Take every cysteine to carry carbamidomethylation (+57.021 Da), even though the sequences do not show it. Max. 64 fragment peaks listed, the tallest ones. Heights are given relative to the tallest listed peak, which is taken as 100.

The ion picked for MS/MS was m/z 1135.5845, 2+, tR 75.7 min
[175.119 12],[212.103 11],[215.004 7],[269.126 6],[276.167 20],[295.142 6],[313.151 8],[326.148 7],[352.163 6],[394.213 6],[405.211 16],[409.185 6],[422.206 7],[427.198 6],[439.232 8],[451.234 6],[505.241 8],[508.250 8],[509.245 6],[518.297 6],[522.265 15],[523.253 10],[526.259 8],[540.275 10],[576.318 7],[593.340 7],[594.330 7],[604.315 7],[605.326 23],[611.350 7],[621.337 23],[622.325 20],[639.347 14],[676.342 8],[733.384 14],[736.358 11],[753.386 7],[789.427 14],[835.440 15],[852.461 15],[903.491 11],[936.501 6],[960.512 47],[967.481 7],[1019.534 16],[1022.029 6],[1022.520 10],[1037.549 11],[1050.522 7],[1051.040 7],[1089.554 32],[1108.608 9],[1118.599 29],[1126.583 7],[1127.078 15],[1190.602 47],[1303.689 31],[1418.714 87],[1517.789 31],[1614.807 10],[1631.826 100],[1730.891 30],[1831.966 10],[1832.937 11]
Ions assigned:
  175.119 y1 +R
  276.167 y2 +T
  405.211 y3 +E
  518.297 y4 +L
  605.326 y5 +S
  733.384 y6 +Q
  903.491 y8 +GL
  960.512 y9 +G
  1089.554 y10 +E
  1190.602 y11 +T
  1303.689 y12 +L
  1418.714 y13 +D
  1517.789 y14 +V
  1631.826 y15 +N
  1730.891 y16 +V
  1022.029 y19²⁺ +PNT
  1050.522 y20²⁺ +G
  439.232 b5
  540.275 b6 +T
  639.347 b7 +V
  753.386 b8 +N
  852.461 b9 +V
  967.481 b10 +D
  1614.807 y15-NH3
  422.206 b5-NH3
  522.265 b6-H2O
  523.253 b6-NH3
  621.337 b7-H2O
  622.325 b7-NH3
  736.358 b8-NH3
  835.440 b9-NH3
  611.350 a7
  1126.583 prec-H2O²⁺
  1127.078 prec-NH3²⁺
  212.103 int. PN
  269.126 int. GPN
  295.142 int. PNT-H2O
  313.151 int. PNT
  326.148 int. GGPN
  526.259 int. PNTVN
Best candidate: LGGPNTVNVDLTEGGLQSLETR
Probability: 99%
Also possible: -
Mods: none
Calculated monoisotopic mass: 2269.1550 Da
Mass error: -0.2 ppm
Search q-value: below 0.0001
Protein: Dihydrolipoyl dehydrogenase (GCSL, D8LBF4)
Neutral mass: 2269.154 Da

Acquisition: Sample species: Ectocarpus siliculosus. The sample: strain: Ec32; material: histones from isolated nuclei; extract: acid-extracted histones, SDS-PAGE gel band, protease digest. The protein sample was treated with trypsin for digestion. The mass spectrometer used was Q Exactive HF-X, with HCD as the fragmentation method.